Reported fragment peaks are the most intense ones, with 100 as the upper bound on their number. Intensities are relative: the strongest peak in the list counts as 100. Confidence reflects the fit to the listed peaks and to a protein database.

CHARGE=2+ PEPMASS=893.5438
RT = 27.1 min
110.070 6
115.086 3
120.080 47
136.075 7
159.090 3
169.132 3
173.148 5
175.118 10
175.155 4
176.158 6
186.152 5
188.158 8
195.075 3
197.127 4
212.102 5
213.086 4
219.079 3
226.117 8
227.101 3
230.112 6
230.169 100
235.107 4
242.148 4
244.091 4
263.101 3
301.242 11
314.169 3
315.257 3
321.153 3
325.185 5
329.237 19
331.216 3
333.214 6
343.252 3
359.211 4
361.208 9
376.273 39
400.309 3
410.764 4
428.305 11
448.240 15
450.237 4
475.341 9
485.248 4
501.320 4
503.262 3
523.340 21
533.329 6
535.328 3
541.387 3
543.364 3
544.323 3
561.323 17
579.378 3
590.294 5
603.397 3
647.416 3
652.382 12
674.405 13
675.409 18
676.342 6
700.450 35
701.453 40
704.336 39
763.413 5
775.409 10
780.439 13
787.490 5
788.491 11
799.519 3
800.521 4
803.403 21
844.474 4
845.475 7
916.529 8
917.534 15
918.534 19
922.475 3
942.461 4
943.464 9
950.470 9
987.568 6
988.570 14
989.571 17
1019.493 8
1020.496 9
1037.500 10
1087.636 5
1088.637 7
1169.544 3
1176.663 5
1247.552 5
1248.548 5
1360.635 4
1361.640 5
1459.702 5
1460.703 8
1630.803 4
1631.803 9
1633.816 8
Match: (tmt)-MSLILEAVPQVK(tmt)
Certainty: very high, 99%
Modified residues: a TMT 6/10/11-plex tag on the N-terminus and a TMT 6/10/11-plex tag on K12; Elemental formula: C76[13C]8H146N16[15N]2O21S; Theoretical neutral mass: 1785.0840 Da; Share of listed intensity explained: 29%; Backbone bonds with an ion: 11 of 11; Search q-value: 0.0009; Neutral mass: 1785.073 Da
What each peak is:
* 376.273 = y1+
* 475.341 = y2+
* 603.397 = y3+
* 700.450 = y4+
* 799.519 = y5+
* 361.208 = b1+
* 448.240 = b2+
* 561.323 = b3+
* 674.405 = b4+
* 787.490 = b5+
* 916.529 = b6+
* 987.568 = b7+
* 333.214 = a1+
* 533.329 = a3+
* 230.169 = intact tag
Likely also present: (tmt)-VVIGMDVAASEFYR/2 at m/z 893.47, with y1+ 175.118, b2+ 428.305, y3+ 485.248, b3+ 541.387, b6+ 844.474, y8+ 942.461

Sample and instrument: The proteins underwent trypsin digestion. Fragmentation technique: HCD.